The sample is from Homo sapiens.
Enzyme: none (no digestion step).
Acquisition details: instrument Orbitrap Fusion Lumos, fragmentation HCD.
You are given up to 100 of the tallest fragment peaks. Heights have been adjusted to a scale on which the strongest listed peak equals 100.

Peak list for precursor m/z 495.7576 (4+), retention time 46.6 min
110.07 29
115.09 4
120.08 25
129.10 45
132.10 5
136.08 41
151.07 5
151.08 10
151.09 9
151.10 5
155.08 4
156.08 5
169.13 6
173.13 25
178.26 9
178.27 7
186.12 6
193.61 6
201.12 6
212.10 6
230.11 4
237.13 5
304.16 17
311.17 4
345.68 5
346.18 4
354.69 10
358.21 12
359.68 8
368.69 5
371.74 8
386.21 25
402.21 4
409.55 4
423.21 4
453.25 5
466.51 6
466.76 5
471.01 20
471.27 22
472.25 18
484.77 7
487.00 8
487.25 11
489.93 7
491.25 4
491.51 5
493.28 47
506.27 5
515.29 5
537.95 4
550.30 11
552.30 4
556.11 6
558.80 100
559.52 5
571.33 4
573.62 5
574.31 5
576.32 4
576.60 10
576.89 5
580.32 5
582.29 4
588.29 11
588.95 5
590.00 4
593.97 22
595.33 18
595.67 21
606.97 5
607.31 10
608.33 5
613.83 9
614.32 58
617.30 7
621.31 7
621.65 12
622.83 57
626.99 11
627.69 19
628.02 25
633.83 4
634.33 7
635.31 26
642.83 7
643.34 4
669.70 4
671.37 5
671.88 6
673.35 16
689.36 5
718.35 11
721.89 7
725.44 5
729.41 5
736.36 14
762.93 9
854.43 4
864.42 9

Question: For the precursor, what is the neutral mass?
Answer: 1979.001 Da; that is (m/z − 1.00728) times 4.

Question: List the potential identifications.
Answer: TVRDYTQMNELQRRLG
Probability: 99%
Could also be: none in contention

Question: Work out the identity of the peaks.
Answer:
y9^2 558.80
y10-17^2 614.32
y10^2 622.83
y8^2 493.28
immonium Y 136.08
b5 635.31
a2 173.13
y14^3 593.97
b4 472.25
y11^2 673.35
b6 736.36
y15^3 626.99
b6-18 718.35
b7 864.42
y10-18^2 613.83
y6^2 371.74
b6-18^2 359.68
b5-18 617.30
y8-17^2 484.77
b2 201.12
internal-TQ-18 212.10
precursor-18^4 13C 491.51
y6-17 725.44
b6^2 368.69
precursor-18^4 491.25
internal-TQ 230.11

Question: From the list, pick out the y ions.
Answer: y6, y8, y9, y10, y11, y14 and y15.